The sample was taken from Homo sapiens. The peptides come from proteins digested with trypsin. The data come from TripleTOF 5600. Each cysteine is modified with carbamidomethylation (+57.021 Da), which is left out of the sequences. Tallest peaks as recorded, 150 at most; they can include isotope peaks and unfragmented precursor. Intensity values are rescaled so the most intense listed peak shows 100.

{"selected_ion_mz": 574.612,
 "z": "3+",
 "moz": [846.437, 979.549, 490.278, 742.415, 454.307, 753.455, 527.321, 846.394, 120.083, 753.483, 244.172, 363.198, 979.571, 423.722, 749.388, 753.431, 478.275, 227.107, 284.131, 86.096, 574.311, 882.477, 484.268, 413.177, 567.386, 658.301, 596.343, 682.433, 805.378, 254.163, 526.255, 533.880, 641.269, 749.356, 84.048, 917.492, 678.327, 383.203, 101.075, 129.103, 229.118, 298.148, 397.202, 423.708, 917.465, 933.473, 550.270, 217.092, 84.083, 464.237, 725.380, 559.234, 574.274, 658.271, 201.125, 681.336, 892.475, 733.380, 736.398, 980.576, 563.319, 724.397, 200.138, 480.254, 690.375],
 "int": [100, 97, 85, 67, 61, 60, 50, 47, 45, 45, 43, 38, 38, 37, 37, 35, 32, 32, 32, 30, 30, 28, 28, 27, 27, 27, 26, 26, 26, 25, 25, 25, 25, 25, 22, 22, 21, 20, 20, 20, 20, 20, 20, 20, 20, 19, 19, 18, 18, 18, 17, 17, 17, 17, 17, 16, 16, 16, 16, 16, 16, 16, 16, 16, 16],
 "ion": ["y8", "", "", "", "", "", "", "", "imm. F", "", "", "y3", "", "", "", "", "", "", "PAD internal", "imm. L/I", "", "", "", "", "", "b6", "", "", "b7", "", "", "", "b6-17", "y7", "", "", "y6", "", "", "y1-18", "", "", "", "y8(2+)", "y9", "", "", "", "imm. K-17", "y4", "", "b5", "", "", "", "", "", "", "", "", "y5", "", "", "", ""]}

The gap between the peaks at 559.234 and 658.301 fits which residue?
Between the peaks lies a gap of 99.067, matching valine (V), for which the residue mass is 99.068.

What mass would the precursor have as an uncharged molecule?
1720.814 Da = 3 × (m/z − 1.00728).

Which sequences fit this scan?
LGNNCVFAPADVTSEK
Conf.: 0.99